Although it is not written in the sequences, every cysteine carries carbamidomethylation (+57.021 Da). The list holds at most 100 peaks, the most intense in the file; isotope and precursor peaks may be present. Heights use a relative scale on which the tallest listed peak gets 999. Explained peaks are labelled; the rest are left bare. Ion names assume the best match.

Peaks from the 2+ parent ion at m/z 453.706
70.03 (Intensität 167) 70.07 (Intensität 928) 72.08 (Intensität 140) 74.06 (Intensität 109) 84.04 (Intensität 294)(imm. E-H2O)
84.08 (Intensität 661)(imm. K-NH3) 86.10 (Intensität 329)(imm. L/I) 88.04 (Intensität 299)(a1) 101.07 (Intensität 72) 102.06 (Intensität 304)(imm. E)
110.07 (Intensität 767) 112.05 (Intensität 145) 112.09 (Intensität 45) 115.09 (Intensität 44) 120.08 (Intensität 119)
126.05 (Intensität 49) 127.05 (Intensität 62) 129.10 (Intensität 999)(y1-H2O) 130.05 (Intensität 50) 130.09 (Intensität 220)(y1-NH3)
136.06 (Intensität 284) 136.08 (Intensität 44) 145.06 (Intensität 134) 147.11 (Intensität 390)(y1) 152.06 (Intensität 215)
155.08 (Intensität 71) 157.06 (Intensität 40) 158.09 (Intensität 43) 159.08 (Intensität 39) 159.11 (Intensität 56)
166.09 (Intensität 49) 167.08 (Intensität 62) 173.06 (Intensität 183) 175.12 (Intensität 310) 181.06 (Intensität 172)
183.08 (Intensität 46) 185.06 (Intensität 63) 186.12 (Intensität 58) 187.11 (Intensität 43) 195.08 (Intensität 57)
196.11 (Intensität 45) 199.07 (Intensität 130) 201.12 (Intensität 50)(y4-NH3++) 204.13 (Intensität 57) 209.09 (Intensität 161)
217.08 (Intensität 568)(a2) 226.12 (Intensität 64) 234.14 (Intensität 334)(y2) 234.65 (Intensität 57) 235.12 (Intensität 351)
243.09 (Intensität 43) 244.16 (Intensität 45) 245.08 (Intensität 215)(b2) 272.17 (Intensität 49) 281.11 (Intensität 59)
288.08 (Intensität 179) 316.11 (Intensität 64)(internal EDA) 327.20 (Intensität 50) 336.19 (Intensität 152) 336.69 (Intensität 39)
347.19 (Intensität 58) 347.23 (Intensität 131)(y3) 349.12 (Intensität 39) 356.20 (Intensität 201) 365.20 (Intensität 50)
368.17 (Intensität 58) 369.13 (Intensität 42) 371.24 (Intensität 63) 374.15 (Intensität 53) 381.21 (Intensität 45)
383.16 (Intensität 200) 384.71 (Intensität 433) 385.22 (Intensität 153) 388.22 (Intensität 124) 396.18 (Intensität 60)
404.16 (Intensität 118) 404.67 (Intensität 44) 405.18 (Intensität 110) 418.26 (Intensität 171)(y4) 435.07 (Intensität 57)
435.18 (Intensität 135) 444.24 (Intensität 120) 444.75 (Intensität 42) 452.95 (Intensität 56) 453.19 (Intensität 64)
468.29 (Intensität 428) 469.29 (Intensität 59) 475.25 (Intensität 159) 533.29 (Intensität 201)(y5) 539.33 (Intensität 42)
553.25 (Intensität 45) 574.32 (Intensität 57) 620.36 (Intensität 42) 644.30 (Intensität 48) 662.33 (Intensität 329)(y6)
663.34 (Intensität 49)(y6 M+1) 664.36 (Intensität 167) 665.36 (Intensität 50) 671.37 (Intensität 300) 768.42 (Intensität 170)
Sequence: DEEDALSK
Conf.: confident
Bond coverage: 6 of 7
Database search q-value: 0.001
Protein: peptidylprolyl isomerase (FKBP15, A0A1D5R3B5)
Taxon: Macaca mulatta
Order taken from the database: D1-E2
Probable second peptide in the scan: HPPVSPSGK, 2+, precursor 453.25. Ions: y2 = 204.13 | b2 = 235.12 | y4 = 388.22 | y5 = 475.25 | y6 = 574.32 | y7 = 671.37 | y8 = 768.42

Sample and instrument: The study covers Macaca mulatta and Rattus norvegicus. Experimental condition: material: dorsolateral prefrontal cortex; time: 19.5 years of age; age group: aged, low tau phosphorylation; extract: heat-stable fraction, TiO2 phosphopeptide enrichment. Enzyme used for proteolysis: trypsin. The spectra were recorded on Q Exactive.